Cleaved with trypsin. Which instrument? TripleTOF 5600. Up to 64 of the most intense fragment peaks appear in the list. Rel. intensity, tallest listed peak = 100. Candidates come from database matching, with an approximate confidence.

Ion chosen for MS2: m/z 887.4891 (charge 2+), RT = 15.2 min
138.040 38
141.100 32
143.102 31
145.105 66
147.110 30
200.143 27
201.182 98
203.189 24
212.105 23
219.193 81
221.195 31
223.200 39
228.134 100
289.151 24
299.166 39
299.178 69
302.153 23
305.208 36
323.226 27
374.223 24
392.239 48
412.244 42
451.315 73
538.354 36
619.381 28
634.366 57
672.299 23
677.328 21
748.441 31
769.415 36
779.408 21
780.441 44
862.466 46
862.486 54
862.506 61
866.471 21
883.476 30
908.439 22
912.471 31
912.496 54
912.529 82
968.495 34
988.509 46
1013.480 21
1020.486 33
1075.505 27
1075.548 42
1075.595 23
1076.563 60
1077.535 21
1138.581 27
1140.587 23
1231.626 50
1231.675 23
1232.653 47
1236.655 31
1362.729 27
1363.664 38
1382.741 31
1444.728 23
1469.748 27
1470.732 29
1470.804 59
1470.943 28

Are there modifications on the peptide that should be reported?
Affirmative: an iTRAQ 8-plex tag on the N-terminus and an iTRAQ 8-plex tag on K10.

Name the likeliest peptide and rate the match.
(+304.21)-SIEIDPNYSK(+304.21), probability 0.98

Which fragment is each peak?
451.32 is y1, 634.37 is b3, 862.49 is b5, 912.50 is y5, 392.24 is b1, 538.35 is y2, 1236.66 is b8, 1382.74 is y9

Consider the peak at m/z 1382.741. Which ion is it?
m/z 1382.741: y9, the last 9 residues (IEIDPNYSK), charge 1+.

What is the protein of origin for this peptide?
Uncharacterized protein (Ahy_A07g036308, A0A445CFT0), residues 241 to 250 (not unique: other genes encoding it, 1).